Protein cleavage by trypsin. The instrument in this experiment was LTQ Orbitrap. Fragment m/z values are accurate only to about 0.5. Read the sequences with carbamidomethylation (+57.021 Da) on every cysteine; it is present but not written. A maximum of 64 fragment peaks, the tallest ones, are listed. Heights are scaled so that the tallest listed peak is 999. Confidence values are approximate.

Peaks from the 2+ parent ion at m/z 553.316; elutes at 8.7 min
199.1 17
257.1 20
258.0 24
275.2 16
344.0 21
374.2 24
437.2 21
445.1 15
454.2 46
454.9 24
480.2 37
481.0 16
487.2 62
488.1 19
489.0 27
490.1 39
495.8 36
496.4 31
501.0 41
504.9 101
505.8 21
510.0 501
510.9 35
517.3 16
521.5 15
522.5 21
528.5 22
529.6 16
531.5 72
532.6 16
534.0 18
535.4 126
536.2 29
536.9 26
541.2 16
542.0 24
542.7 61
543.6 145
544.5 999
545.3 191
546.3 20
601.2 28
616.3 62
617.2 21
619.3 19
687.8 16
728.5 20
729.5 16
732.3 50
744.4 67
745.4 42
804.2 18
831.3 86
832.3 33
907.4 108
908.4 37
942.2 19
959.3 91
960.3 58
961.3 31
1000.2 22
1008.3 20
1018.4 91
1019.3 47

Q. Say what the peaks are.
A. 257.1 -> y2-H2O, 258.0 -> y2-NH3, 344.0 -> b3-H2O, 374.2 -> y3, 454.2 -> y7(2+), 487.2 -> y4, 488.1 -> y4 13C, 490.1 -> b4, 504.9 -> y8(2+), 544.5 -> parent-H2O(2+), 601.2 -> b5-H2O, 616.3 -> y5, 617.2 -> y5 13C, 732.3 -> b6, 744.4 -> y6, 831.3 -> b7, 832.3 -> b7 13C, 907.4 -> y7, 908.4 -> y7 13C, 959.3 -> b8, 960.3 -> b8 13C

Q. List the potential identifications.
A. PTYKEIVQK
Chance of being right: 99%

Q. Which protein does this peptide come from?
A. H-NS histone family protein (DEE74_02225, A0A1C0XPJ2, Ralstonia pickettii), residues 2 to 10; it is shared, with other genes numbering 1.